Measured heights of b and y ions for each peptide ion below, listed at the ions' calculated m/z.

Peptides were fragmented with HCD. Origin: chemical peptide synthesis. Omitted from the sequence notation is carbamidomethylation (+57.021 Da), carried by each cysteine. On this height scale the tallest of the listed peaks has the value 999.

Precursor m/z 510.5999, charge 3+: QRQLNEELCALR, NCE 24
175.119 60 y(1)
207.116 10 b(3)(2+)
260.139 120 y(4)(2+)
263.658 10 b(4)(2+)
285.167 30 b(2)
288.203 80 y(2)
316.681 170 y(5)(2+)
320.680 100 b(5)(2+)
359.240 270 y(3)
381.202 10 y(6)(2+)
385.201 170 b(6)(2+)
413.226 80 b(3)
445.724 10 y(7)(2+)
449.723 270 b(7)(2+)
502.745 20 y(8)(2+)
506.265 60 b(8)(2+)
519.271 999 y(4)
526.310 180 b(4)
586.280 20 b(9)(2+)
623.316 80 y(10)(2+)
632.355 729 y(5)
640.353 180 b(5)
701.367 20 y(11)(2+)
761.397 290 y(6)
769.395 140 b(6)
890.440 150 y(7)
898.438 260 b(7)
1004.483 30 y(8)
1011.522 50 b(8)

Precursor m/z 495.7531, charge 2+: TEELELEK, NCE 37
147.113 529 y(1)
231.098 999 b(2)
276.155 599 y(2)
316.187 20 y(5)(2+)
360.140 180 b(3)
389.239 809 y(3)
473.224 50 b(4)
518.282 470 y(4)
631.366 470 y(5)
760.409 669 y(6)
889.451 160 y(7)

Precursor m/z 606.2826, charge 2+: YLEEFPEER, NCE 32
175.119 100 y(1)
265.632 80 y(4)(2+)
277.155 340 b(2)
304.162 140 y(2)
339.166 30 y(5)(2+)
406.197 70 b(3)
433.204 30 y(3)
530.257 569 y(4)
535.240 40 b(4)
677.325 450 y(5)
806.368 390 y(6)
935.411 999 y(7)
1048.495 140 y(8)

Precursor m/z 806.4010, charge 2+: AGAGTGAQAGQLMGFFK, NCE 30
129.066 130 b(2)
147.113 220 y(1)
200.103 160 b(3)
257.124 200 b(4)
294.181 390 y(2)
358.172 160 b(5)
415.194 100 b(6)
441.250 120 y(3)
486.231 130 b(7)
498.271 649 y(4)
563.789 20 y(10)(2+)
599.308 20 y(11)(2+)
614.289 100 b(8)
629.312 500 y(5)
685.326 80 b(9)
742.396 390 y(6)
870.454 120 y(7)
927.476 859 y(8)
983.490 60 b(12)
998.513 999 y(9)
1126.571 440 y(10)
1197.609 270 y(11)
1254.630 619 y(12)
1355.678 80 y(13)
1412.699 50 y(14)

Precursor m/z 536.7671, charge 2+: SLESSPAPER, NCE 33
175.119 70 y(1)
201.123 529 b(2)
285.156 120 y(5)(2+)
328.672 40 y(6)(2+)
330.166 140 b(3)
401.214 190 y(3)
417.198 30 b(4)
472.251 60 y(4)
504.230 20 b(5)
569.304 999 y(5)
656.336 300 y(6)
743.368 649 y(7)
872.411 669 y(8)

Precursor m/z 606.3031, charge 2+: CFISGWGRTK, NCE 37
147.113 190 y(1)
248.160 20 y(2)
308.106 569 b(2)
396.212 30 y(7)(2+)
404.262 20 y(3)
421.190 120 b(3)
461.283 120 y(4)
647.362 80 y(5)
704.384 340 y(6)
791.416 999 y(7)
904.500 519 y(8)
1051.568 70 y(9)

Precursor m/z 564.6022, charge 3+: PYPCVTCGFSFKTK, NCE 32
147.113 90 y(1)
248.160 220 y(2)
261.123 340 b(2)
305.682 60 y(5)(2+)
376.255 110 y(3)
379.216 20 y(6)(2+)
407.727 20 y(7)(2+)
487.742 50 y(8)(2+)
518.207 170 b(4)
523.324 100 y(4)
538.266 60 y(9)(2+)
587.800 10 y(10)(2+)
610.356 380 y(5)
617.275 110 b(5)
667.815 170 y(11)(2+)
716.342 999 y(12)(2+)
718.323 50 b(6)
757.424 120 y(6)
797.873 90 y(13)(2+)
814.446 360 y(7)
935.375 20 b(8)
974.476 300 y(8)
1075.524 320 y(9)
1174.593 200 y(10)
1334.623 70 y(11)

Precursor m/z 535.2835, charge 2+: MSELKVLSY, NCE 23
182.081 709 y(1)
219.080 548 b(2)
269.113 870 y(2)
348.122 226 b(3)
382.197 64 y(3)
444.747 97 b(8)(2+)
461.206 129 b(4)
469.763 97 y(8)(2+)
481.266 32 y(4)
589.301 32 b(5)
609.361 354 y(5)
688.370 161 b(6)
722.445 419 y(6)
801.454 677 b(7)
851.487 774 y(7)
888.486 483 b(8)
938.519 999 y(8)

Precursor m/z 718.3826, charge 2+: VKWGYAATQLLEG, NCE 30
205.082 384 y(2)
228.171 292 b(2)
318.166 323 y(3)
431.250 77 y(4)
439.232 46 b(8)(2+)
503.261 261 b(9)(2+)
559.803 230 b(10)(2+)
634.335 123 b(5)
660.356 46 y(6)
705.372 200 b(6)
776.409 230 b(7)
877.457 138 b(8)
1005.515 784 b(9)
1118.599 999 b(10)
1231.683 338 b(11)

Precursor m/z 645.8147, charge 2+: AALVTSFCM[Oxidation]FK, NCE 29
143.081 140 b(2)
147.113 40 y(1)
256.166 799 b(3)
294.181 30 y(2)
355.234 100 b(4)
441.217 60 y(3)
456.282 40 b(5)
468.701 30 y(7)(2+)
518.236 10 y(8)(2+)
601.247 110 y(4)
748.316 150 y(5)
835.348 360 y(6)
936.395 999 y(7)
1035.464 310 y(8)
1148.548 50 y(9)